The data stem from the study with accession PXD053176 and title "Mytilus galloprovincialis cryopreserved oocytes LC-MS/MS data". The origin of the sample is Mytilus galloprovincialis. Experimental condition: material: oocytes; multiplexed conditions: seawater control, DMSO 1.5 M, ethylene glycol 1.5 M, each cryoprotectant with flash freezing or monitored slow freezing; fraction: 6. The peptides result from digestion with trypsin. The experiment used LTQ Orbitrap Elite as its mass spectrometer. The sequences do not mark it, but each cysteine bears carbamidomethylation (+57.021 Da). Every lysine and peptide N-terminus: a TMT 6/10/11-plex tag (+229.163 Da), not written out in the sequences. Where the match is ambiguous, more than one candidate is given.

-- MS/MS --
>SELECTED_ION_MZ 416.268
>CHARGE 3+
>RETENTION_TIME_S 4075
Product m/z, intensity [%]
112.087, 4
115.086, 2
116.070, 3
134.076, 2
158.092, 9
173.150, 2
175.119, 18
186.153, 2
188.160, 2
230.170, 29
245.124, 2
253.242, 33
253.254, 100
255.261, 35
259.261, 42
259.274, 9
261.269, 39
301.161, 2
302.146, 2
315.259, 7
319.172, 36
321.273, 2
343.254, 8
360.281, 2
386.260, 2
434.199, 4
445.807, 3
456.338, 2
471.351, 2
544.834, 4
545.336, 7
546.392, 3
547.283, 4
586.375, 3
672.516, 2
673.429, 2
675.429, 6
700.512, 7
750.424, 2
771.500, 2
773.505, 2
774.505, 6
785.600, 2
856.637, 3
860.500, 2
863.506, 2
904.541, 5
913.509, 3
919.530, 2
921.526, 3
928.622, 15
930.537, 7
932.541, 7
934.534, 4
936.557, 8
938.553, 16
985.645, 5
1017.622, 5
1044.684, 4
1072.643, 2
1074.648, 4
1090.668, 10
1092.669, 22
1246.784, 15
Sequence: IKLDGSR
Estimated probability: 0.99
PTMs: only the fixed ones
Molecular formula: C49[13C]8H101N13[15N]2O15
Calculated monoisotopic mass: 1245.7811 Da
Intensity explained: 30%
Bonds covered: 6 of 6
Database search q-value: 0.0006
Protein's organism: Mytilus galloprovincialis
Residues the ladder does not order: none
Labelled peaks:
112.087,R-NH3 immonium
158.092,y1-NH3
175.119,y1
230.170,tag ion
245.124,y2-NH3
301.161,y3-H2O
302.146,y3-NH3
315.259,a1
319.172,y3
343.254,b1
434.199,y4
547.283,y5
586.375,int KLD
672.516,a2
700.512,b2
785.600,a3
904.541,y6
928.622,b4
985.645,b5
1246.784,p